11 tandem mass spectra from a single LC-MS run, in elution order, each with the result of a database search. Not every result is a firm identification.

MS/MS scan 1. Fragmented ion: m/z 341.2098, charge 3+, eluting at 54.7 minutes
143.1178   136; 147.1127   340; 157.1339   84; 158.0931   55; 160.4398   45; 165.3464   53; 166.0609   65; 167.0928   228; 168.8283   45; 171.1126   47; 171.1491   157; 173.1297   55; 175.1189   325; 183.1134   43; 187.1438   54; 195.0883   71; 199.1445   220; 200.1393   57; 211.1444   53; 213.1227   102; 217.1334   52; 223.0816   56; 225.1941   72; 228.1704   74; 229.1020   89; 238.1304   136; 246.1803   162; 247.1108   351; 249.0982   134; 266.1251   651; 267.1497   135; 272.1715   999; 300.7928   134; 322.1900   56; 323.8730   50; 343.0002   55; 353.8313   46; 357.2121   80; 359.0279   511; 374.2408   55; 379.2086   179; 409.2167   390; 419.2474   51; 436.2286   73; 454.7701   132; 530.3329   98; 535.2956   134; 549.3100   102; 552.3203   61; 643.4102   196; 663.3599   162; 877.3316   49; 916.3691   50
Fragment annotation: {"147.1127": "y1 +K", "246.1803": "y2 +V", "374.2408": "y3 +Q", "530.3329": "y5 +GV", "643.4102": "y6 +L", "419.2474": "y7(2+) +H[Carbamidomethyl]", "454.7701": "y8(2+) +A", "379.2086": "b3 +LAH[Carbamidomethyl]", "549.3100": "b5 +LG", "228.1704": "y2-H2O", "357.2121": "y3-NH3", "157.1339": "a2"}
Peptide: LAH[Carbamidomethyl]LGVQVK (90%)
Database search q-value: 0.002 | Organism: Rattus norvegicus | Observed mass: 1020.608 Da

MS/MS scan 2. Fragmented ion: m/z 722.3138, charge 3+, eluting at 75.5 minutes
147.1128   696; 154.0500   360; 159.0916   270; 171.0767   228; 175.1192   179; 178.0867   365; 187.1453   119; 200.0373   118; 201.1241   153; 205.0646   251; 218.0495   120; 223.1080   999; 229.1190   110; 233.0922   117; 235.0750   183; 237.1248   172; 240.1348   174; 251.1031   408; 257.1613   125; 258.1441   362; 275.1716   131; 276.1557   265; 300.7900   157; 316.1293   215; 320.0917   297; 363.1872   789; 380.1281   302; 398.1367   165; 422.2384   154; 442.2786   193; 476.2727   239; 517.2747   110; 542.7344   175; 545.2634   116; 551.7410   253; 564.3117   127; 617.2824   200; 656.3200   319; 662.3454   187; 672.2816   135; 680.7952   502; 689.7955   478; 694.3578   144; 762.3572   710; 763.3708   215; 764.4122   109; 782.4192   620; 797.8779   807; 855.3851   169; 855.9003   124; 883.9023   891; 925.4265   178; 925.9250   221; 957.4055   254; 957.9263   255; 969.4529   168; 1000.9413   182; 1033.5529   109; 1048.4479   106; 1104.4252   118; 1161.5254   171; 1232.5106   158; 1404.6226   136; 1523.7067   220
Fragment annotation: {"147.1128": "y1 +K", "276.1557": "y2 +E", "363.1872": "y3 +S", "476.2727": "y4 +L", "662.3454": "y5 +W", "1033.5529": "y8 +RSQ", "517.2747": "y8(2+)", "656.3200": "y10(2+) +YD", "1523.7067": "y12 +PD", "762.3572": "y12(2+)", "797.8779": "y13(2+) +A", "855.3851": "y14(2+) +D", "883.9023": "y15(2+) +G", "957.4055": "y16(2+) +M[Oxidation]", "1000.9413": "y17(2+) +S", "251.1031": "b2 +YS", "398.1367": "b3 +M[Oxidation]", "258.1441": "y2-H2O", "925.4265": "y16-CH4SO(2+)", "233.0922": "b2-H2O", "380.1281": "b3-H2O", "223.1080": "a2", "201.1241": "internal LS", "205.0646": "internal M[Oxidation]G", "235.0750": "internal SM[Oxidation]", "320.0917": "internal M[Oxidation]GD", "159.0916": "immonium W", "925.9250": "y16-CH4SO(2+) iso1"}
Peptide: YSM[Oxidation]GDAPDYDRSQWLSEK as its M+1 isotope (99%)
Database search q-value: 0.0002 | Observed mass: 2163.920 Da (M+1 peak)

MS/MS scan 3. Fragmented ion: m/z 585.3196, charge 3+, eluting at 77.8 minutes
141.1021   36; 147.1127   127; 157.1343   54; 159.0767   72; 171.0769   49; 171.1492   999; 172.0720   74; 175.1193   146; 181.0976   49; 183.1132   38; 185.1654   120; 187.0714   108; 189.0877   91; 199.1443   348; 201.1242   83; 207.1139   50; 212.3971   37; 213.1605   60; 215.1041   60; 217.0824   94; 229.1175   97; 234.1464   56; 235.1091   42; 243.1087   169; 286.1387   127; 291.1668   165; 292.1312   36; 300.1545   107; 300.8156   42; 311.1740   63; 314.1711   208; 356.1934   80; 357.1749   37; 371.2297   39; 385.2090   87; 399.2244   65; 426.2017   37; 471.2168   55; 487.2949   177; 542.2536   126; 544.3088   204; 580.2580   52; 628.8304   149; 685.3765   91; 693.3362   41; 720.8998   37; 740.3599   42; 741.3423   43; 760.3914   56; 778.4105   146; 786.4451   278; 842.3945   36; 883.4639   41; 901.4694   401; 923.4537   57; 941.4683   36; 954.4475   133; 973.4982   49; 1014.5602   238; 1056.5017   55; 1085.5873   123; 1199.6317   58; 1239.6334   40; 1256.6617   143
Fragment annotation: {"147.1127": "y1 +K", "234.1464": "y2 +S", "291.1668": "y3 +G", "487.2949": "y5 +PV", "544.3088": "y6 +G", "786.4451": "y8 +GK[Carbamidomethyl]", "901.4694": "y9 +D", "1014.5602": "y10 +I", "1085.5873": "y11 +A", "1199.6317": "y12 +N", "1256.6617": "y13 +G", "628.8304": "y13(2+)", "685.3765": "y14(2+) +L", "720.8998": "y15(2+) +A", "778.4105": "y16(2+) +D", "199.1443": "b2 +VV", "314.1711": "b3 +D", "385.2090": "b4 +A", "883.4639": "y9-H2O", "1239.6334": "y13-NH3", "171.1492": "a2", "159.0767": "internal DA-CO", "172.0720": "internal GN", "187.0714": "internal DA", "201.1242": "internal ID-CO", "215.1041": "internal VD", "229.1175": "internal ID", "243.1087": "internal GNA", "286.1387": "internal VDA", "300.1545": "internal DAL", "311.1740": "internal GPVG", "356.1934": "internal ALGN", "357.1749": "internal DALG", "399.2244": "internal VDAL"}
Peptide: VVDALGNAIDGK[Carbamidomethyl]GPVGSK (75%); another sequence or form (25%)
Observed mass: 1752.937 Da

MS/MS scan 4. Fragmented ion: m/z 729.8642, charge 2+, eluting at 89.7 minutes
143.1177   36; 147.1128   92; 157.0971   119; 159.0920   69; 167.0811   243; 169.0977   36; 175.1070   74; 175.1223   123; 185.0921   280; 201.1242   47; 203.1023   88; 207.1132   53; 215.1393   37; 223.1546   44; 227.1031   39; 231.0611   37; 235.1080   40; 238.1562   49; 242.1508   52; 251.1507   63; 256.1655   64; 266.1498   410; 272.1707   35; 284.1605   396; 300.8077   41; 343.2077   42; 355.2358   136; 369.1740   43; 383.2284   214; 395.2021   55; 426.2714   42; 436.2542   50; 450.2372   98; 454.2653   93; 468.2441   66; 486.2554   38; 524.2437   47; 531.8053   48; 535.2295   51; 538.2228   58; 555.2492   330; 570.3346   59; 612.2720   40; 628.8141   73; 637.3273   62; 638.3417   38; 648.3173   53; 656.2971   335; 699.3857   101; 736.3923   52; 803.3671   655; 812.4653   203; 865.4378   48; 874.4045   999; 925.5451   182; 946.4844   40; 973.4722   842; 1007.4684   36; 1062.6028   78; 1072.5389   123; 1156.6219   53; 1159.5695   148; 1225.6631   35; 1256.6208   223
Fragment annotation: {"555.2492": "y5", "656.2971": "y6 +T", "803.3671": "y7 +F", "874.4045": "y8 +A", "973.4722": "y9 +V", "1072.5389": "y10 +V", "1159.5695": "y11 +S", "1256.6208": "y12 +P", "628.8141": "y12(2+)", "203.1023": "b2 +TT", "486.2554": "b5 +PSV", "538.2228": "y5-NH3", "185.0921": "b2-H2O", "369.1740": "b4-H2O", "468.2441": "b5-H2O", "175.1070": "a2", "266.1498": "internal PSV-H2O", "284.1605": "internal PSV", "383.2284": "internal PSVV", "454.2653": "internal PSVVA"}
Peptide: TTPSVVAFTPD[Dehydrated]GER (70%); TTPSVVAFTPDGE[Dehydrated]R (15%); another sequence or form (15%)
Localization is not certain.
Organism: Rattus norvegicus | Observed mass: 1457.714 Da

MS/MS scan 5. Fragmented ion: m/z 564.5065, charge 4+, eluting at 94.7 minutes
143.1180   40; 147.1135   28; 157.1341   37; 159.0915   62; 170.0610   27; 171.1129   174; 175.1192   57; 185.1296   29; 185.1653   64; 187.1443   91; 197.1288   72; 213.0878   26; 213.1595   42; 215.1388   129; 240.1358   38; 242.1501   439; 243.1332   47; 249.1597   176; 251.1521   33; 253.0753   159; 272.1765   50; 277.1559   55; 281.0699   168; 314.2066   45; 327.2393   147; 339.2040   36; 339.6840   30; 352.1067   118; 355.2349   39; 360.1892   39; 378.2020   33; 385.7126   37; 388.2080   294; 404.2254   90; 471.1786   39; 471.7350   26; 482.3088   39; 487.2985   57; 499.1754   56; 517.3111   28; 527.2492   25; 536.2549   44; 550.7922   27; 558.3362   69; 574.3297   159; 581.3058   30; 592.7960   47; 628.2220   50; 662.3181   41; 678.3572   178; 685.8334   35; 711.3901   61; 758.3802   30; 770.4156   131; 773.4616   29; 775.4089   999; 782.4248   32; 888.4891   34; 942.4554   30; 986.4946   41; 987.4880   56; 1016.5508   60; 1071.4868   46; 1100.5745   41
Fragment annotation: {"175.1192": "y1 +R", "404.2254": "y4 +GAT", "517.3111": "y5 +I", "574.3297": "y6 +G", "711.3901": "y7 +H", "782.4248": "y8 +A", "942.4554": "y9 +C[Carbamidomethyl]", "471.7350": "y9(2+)", "1071.4868": "y10 +E", "536.2549": "y10(2+)", "592.7960": "y11(2+) +I", "685.8334": "y12(2+) +W", "281.0699": "b2 +C[Pyro-carbamidomethyl]H", "352.1067": "b3 +A", "499.1754": "b4 +F", "628.2220": "b5 +E", "527.2492": "y10-H2O(2+)", "253.0753": "a2", "471.1786": "a4", "242.1501": "internal IGA", "159.0915": "immonium W"}
Peptide: C[Pyro-carbamidomethyl]HAFEKEWIEC[Carbamidomethyl]AHGIGATR (75%); another sequence or form (25%)
Observed mass: 2253.997 Da

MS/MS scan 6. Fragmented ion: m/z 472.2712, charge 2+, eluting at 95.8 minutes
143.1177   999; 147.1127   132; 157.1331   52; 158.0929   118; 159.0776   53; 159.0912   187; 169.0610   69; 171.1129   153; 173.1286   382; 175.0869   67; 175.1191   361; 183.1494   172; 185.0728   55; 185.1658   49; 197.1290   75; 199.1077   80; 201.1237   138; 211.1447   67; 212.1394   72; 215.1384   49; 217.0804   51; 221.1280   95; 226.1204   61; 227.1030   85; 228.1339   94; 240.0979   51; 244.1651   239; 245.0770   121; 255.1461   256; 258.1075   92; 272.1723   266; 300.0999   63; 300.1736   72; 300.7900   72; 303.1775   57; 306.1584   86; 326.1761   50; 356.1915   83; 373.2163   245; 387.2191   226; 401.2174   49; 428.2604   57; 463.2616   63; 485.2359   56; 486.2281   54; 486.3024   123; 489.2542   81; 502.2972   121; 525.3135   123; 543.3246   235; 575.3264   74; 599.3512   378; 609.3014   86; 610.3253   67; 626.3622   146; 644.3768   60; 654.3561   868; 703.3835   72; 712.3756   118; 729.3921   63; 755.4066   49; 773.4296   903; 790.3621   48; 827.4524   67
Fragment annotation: {"175.1191": "y1 +R", "272.1723": "y2 +P", "373.2163": "y3 +T", "486.3024": "y4 +L", "543.3246": "y5 +G", "626.3622": "y6 +T[Dehydrated]", "773.4296": "y7 +F", "387.2191": "y7(2+)", "171.1129": "b2 +GL", "401.2174": "b4 +FT[Dehydrated]", "158.0929": "y1-NH3", "255.1461": "y2-NH3", "356.1915": "y3-NH3", "525.3135": "y5-H2O", "300.1736": "b3-H2O", "654.3561": "b7-H2O", "143.1177": "a2", "463.2616": "p-H2O(2+)", "197.1290": "internal LT-H2O", "199.1077": "internal TP", "215.1384": "internal LT"}
Peptide: GLFT[Dehydrated]GLTPR (85%); another sequence or form (15%)
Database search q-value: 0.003 | Observed mass: 942.528 Da

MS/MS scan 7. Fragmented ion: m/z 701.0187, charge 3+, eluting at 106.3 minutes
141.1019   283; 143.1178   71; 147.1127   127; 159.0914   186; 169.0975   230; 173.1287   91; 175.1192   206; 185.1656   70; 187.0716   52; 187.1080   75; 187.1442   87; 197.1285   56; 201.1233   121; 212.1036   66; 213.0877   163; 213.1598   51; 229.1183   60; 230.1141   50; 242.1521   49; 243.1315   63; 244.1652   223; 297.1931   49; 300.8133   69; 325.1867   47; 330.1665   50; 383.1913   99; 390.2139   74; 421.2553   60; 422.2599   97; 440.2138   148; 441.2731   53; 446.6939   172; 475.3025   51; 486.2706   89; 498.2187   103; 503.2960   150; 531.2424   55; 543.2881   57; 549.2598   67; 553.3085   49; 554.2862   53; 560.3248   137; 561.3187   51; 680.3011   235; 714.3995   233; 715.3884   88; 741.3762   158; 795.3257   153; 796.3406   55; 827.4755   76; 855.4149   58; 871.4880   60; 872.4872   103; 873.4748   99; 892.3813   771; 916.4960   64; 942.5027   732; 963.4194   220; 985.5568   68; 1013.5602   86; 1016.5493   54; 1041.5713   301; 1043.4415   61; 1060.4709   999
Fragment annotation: {"175.1192": "y1 +R", "549.2598": "y5", "680.3011": "y6 +M", "795.3257": "y7 +D", "892.3813": "y8 +P", "446.6939": "y8(2+)", "963.4194": "y9 +A", "1060.4709": "y10 +P", "390.2139": "b3 +K[Carbamidomethyl]GF", "503.2960": "b4 +I", "827.4755": "b8", "942.5027": "b9 +D", "1041.5713": "b10 +V", "1043.4415": "y10-NH3", "486.2706": "b4-NH3", "543.2881": "b5-NH3", "475.3025": "a4", "141.1019": "internal PA-CO", "169.0975": "internal PA", "187.0716": "internal GE", "197.1285": "internal VP", "201.1233": "internal ID-CO", "212.1036": "internal GPG", "213.0877": "internal PD", "229.1183": "internal ID", "325.1867": "internal IGPG", "383.1913": "internal PGID"}
Peptide: K[Carbamidomethyl]GFIGPGIDVPAPDMSTGER (45%); [Carbamidomethyl]-KGFIGPGIDVPAPDMSTGER (30%); another sequence or form (25%)
Localization is not certain.
Observed mass: 2100.034 Da

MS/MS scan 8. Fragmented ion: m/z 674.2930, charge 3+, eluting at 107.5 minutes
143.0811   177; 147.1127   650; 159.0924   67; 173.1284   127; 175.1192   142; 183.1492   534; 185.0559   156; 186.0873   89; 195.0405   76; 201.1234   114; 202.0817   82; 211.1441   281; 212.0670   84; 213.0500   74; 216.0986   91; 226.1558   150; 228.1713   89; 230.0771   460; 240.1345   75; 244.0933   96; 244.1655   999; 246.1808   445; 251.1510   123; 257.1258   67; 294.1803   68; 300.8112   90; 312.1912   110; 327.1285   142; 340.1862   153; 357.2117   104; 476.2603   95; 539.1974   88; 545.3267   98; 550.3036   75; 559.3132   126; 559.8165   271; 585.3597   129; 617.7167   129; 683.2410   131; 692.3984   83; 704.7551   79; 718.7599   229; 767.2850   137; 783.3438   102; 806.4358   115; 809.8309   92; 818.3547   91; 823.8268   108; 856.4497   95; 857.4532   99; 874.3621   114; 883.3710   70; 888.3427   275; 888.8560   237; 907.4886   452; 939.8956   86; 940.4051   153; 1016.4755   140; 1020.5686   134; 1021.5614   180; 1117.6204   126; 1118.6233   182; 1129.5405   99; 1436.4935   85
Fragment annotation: {"147.1127": "y1 +K", "246.1808": "y2 +V", "585.3597": "y5 +PIE", "818.3547": "y14(2+)", "939.8956": "y16(2+) +NE", "143.0811": "b2 +AA", "257.1258": "b3 +N", "228.1713": "y2-H2O", "357.2117": "y3-H2O", "874.3621": "y15-NH3(2+)", "940.4051": "y16(2+) iso1"}
Peptide: AANEAGYFNEEMAPIEVK, carrying a calcium ion in place of two protons (+37.947 Da) at an undetermined site (40%); another sequence or form (60%)
Observed mass: 2019.857 Da

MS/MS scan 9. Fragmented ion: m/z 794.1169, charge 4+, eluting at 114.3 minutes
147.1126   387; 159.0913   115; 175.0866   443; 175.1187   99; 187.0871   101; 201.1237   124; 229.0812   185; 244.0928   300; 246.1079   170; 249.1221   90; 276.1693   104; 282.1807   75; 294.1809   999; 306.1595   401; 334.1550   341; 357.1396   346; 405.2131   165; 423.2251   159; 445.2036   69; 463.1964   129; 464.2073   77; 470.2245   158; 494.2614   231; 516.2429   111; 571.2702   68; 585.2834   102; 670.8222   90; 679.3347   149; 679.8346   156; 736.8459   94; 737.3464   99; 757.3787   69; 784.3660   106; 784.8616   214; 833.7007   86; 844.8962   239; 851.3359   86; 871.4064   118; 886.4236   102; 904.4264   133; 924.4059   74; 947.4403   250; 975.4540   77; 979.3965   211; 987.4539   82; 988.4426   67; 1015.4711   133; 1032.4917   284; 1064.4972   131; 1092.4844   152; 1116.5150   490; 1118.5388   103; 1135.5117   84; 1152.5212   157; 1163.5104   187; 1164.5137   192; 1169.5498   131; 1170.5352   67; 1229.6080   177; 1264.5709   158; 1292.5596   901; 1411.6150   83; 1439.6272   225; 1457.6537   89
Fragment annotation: {"175.1187": "y1 +R", "1032.4917": "y9", "1169.5498": "y10 +H", "585.2834": "y10(2+)", "844.8962": "y15(2+)", "987.4539": "y18(2+) +GID", "833.7007": "y22(3+)", "871.4064": "y23(3+) +I", "904.4264": "y24(3+) +V", "947.4403": "y25(3+) +E", "334.1550": "b2 +FW", "463.1964": "b3 +E", "1015.4711": "y9-NH3", "1152.5212": "y10-NH3", "736.8459": "y13-H2O(2+)", "737.3464": "y13-NH3(2+)", "988.4426": "b8-H2O", "306.1595": "a2", "159.0913": "immonium W"}
Peptide: FWEVISDEH[Carbamidomethyl]GIDPTGTYHGDSDLQLER (35%); another sequence or form (65%)
Observed mass: 3172.438 Da

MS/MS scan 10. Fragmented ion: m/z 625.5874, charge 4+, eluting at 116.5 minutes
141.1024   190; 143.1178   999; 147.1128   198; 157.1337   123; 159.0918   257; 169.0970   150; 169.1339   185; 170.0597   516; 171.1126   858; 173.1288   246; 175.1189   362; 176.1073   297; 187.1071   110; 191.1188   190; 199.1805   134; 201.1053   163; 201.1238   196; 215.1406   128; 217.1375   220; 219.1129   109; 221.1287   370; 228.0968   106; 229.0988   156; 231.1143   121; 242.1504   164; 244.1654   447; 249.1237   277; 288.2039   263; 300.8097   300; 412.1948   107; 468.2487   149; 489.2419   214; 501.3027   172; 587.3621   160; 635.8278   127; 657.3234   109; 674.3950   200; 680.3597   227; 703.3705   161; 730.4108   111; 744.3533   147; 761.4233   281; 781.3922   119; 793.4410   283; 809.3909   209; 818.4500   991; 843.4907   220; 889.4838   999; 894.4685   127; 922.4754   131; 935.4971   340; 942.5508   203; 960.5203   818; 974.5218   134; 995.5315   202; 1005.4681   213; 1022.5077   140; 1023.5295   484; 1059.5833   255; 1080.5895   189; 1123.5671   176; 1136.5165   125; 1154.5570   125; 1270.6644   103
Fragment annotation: {"175.1189": "y1 +R", "587.3621": "y4 +NLK[Carbamidomethyl]", "674.3950": "y5 +S", "761.4233": "y6 +S", "818.4500": "y7 +G", "889.4838": "y8 +A", "960.5203": "y9 +A", "1059.5833": "y10 +V", "171.1126": "b2 +VA", "143.1178": "a2", "242.1504": "internal VAA"}
Peptide: VAFTGSTEVGHLIQVAAGSSNLK[Carbamidomethyl]R (40%); another sequence or form (60%)
Observed mass: 2498.320 Da

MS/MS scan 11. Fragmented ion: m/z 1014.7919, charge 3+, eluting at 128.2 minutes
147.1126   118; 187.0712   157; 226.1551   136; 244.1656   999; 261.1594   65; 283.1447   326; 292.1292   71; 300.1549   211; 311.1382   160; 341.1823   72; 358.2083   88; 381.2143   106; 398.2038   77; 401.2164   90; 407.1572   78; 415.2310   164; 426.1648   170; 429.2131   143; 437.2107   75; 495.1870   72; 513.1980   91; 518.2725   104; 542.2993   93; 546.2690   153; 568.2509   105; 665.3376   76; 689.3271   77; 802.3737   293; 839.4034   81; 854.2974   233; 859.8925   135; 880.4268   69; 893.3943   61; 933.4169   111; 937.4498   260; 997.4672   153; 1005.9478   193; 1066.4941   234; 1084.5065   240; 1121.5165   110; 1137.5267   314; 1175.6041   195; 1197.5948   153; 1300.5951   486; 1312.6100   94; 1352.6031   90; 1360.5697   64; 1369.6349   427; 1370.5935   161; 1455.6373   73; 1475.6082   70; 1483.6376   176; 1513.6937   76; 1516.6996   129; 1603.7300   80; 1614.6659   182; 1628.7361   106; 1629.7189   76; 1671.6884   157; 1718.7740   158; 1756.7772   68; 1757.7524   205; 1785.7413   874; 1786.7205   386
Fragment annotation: {"147.1126": "y1 +K", "381.2143": "y3 +SF", "518.2725": "y4 +H", "665.3376": "y5 +F", "880.4268": "y7 +SQ", "937.4498": "y8 +G", "1066.4941": "y9 +E", "1137.5267": "y10 +A", "1300.5951": "y11 +Y", "1513.6937": "y13 +NV", "1628.7361": "y14 +D", "1756.7772": "y15 +Q", "187.0712": "b2 +EG", "300.1549": "b3 +L", "893.3943": "b8", "1121.5165": "b10 +EV", "429.2131": "b4-H2O", "542.2993": "b5-H2O", "689.3271": "b6-H2O", "407.1572": "internal YQD"}
Peptide: EGLFLM[Oxidation]ADEVYQDNVYAEGSQFHSFK as its M+2 isotope (65%); EGLFLM[Oxidation]ADEVYQ[Deamidated]DNVYAEGSQFHSFK as its M+1 isotope (15%); EGLFLM[Oxidation]ADEVYQDN[Deamidated]VYAEGSQFHSFK as its M+1 isotope (15%)
Either deamidation, or the instrument picked a heavier isotope.
Organism: Rattus norvegicus | Observed mass: 3041.354 Da (M+2 peak)

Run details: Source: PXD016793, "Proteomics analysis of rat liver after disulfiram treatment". Sample species: Rattus norvegicus. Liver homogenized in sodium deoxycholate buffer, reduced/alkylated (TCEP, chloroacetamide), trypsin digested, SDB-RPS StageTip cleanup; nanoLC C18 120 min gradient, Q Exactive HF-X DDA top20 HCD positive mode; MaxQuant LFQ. Sample details: strain: Sprague-Dawley; material: liver; treatment: none (standard diet alone); dose: 0 mg/kg body weight; medium: standard diet; time: 12 weeks. Enzymatic digestion was performed using trypsin. Method used for fragmentation: HCD.